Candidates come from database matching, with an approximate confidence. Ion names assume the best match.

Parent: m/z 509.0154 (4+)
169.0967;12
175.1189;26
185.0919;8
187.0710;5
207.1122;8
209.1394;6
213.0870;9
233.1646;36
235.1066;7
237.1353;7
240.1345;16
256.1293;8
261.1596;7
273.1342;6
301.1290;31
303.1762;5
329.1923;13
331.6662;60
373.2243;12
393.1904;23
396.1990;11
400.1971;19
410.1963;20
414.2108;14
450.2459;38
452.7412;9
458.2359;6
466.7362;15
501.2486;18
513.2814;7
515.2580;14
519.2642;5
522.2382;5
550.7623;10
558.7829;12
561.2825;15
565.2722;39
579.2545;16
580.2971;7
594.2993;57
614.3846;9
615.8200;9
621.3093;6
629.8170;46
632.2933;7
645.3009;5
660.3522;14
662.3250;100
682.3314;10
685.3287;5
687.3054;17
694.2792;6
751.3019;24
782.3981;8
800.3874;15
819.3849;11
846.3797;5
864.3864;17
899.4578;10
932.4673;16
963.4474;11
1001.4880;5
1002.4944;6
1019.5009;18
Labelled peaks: {"int PA": 169.0967, "y1": 175.1189, "int SP": 185.0919, "int GE": 187.0710, "int PD": 213.0870, "int PAA": 240.1345, "int SPA": 256.1293, "y2": 303.1762, "y5^2": 331.6662, "b4-18": 396.1990, "b8^2": 410.1963, "b4": 414.2108, "y3": 450.2459, "b9^2": 466.7362, "b10-18^2": 501.2486, "int PGNHL": 519.2642, "b11^2": 558.7829, "y4": 565.2722, "b12^2": 594.2993, "b13-17^2": 621.3093, "b13^2": 629.8170, "y5-17": 645.3009, "y5": 662.3250, "b7": 682.3314, "b8": 819.3849, "b9": 932.4673, "b10-18": 1001.4880, "b10-18+i": 1002.4944, "b10": 1019.5009}
Candidate sequences:
  AGERPGNHLSPAALPDFQR - 99%
Mods: none | Chemical formula: C88H137N29O27 | Precursor error: +4.2 ppm | Explained intensity: 59% | Cleavages seen: 13 of 18 | From protein: Cyclic nucleotide-binding protein (Pden_4553, A1BAS2) | Position in protein: 560-578 | Neutral mass: 2032.032 Da

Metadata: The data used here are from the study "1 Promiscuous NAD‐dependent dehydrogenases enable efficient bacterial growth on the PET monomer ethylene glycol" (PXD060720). This sample is of Paracoccus denitrificans SD1 origin. Experimental condition: material: cells. Proteins were cut into peptides with trypsin. Data were collected with HCD fragmentation on Orbitrap Exploris 480.